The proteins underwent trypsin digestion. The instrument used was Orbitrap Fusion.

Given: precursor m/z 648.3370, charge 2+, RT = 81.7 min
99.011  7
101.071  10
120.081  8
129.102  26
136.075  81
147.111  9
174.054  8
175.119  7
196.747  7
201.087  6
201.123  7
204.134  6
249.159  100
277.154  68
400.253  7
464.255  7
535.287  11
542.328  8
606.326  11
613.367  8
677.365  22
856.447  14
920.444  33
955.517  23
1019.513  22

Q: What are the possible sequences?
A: YLVDQAAAM[+15.9949]LGK, firm

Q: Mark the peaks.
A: 147.111: y1; 204.134: y2; 464.255: y4; 535.287: y5; 606.326: y6; 677.365: y7; 920.444: y9; 1019.513: y10; 277.154: b2; 129.102: y1-18; 400.253: y4-64; 542.328: y6-64; 613.367: y7-64; 856.447: y9-64; 955.517: y10-64; 249.159: a2; 101.071: Imm-Q; 136.075: Imm-Y

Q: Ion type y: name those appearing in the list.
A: y1, y2, y4, y5, y6, y7, y9 and y10.

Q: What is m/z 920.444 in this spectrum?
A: m/z 920.444 is labelled y9, which refers to the last 9 residues (DQAAAMLGK), charge 1+.

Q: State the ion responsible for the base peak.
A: Peak at m/z 249.159, assigned a2: the first 2 residues (YL), charge 1+, minus CO.

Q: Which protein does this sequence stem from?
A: Probable acetate kinase (CHLRE_09g396700v5, A0A2K3DD53), residues 212 to 223.